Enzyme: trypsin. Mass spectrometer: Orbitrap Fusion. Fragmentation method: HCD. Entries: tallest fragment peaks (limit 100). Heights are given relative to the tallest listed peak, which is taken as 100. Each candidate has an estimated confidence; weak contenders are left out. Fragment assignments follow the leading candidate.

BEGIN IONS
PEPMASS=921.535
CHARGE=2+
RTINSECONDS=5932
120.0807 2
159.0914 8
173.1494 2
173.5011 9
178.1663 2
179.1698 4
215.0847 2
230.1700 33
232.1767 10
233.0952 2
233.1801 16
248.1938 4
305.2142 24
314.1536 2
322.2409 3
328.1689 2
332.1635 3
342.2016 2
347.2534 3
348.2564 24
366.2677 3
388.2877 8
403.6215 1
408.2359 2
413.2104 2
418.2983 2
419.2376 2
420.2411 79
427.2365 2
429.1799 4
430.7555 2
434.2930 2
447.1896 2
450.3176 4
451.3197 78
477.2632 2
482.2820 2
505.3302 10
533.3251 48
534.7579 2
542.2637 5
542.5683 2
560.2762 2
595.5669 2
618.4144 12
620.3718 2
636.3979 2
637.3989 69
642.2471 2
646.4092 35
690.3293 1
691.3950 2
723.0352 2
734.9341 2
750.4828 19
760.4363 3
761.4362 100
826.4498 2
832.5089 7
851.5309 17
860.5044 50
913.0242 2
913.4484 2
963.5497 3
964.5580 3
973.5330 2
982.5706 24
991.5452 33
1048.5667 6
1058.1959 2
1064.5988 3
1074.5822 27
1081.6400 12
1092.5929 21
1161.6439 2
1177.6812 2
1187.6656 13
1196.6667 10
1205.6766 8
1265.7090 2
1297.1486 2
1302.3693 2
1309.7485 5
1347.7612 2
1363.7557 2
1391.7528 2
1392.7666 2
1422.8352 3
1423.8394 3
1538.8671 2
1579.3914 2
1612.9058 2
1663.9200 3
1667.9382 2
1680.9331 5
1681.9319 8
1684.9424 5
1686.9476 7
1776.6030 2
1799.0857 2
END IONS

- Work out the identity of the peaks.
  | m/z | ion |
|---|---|
| 159.0914 | imm. W |
| 215.0847 | int. MT-H2O |
| 233.0952 | int. MT |
| 305.2142 | tag ion |
| 314.1536 | int. VMT-H2O |
| 332.1635 | int. VMT |
| 342.2016 | int. LID |
| 420.2411 | b1 |
| 434.2930 | y1-NH3 |
| 447.1896 | int. DVMT |
| 451.3197 | y1 |
| 505.3302 | a2 |
| 533.3251 | b2 |
| 618.4144 | a3 |
| 620.3718 | y2-NH3 |
| 637.3989 | y2 |
| 646.4092 | b3 |
| 750.4828 | y3 |
| 761.4362 | b4 |
| 832.5089 | a5 |
| 851.5309 | y4 |
| 860.5044 | b5 |
| 913.0242 | parent-NH3++ |
| 963.5497 | a6 |
| 964.5580 | y5-H2O |
| 973.5330 | b6-H2O |
| 982.5706 | y5 |
| 991.5452 | b6 |
| 1064.5988 | a7 |
| 1074.5822 | b7-H2O |
| 1081.6400 | y6 |
| 1092.5929 | b7 |
| 1177.6812 | a8 |
| 1187.6656 | b8-H2O |
| 1196.6667 | y7 |
| 1205.6766 | b8 |
| 1309.7485 | y8 |
| 1363.7557 | a9 |
| 1391.7528 | b9 |
| 1392.7666 | b9 13C |
| 1422.8352 | y9 |
| 1423.8394 | y9 13C |

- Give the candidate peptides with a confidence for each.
  [TMTpro]-DLIDVMTLWK[TMTpro]
Estimated probability: 99%
Other contenders: -

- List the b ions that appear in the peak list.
  b1, b2, b3, b4, b5, b6, b7, b8 and b9.

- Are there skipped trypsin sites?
  Count: 0.

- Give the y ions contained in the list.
  y1, y2, y3, y4, y5, y6, y7, y8 and y9.

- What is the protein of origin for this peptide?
  F-box only protein 6 (Fbxo6, Q923V4), residues 37 to 46.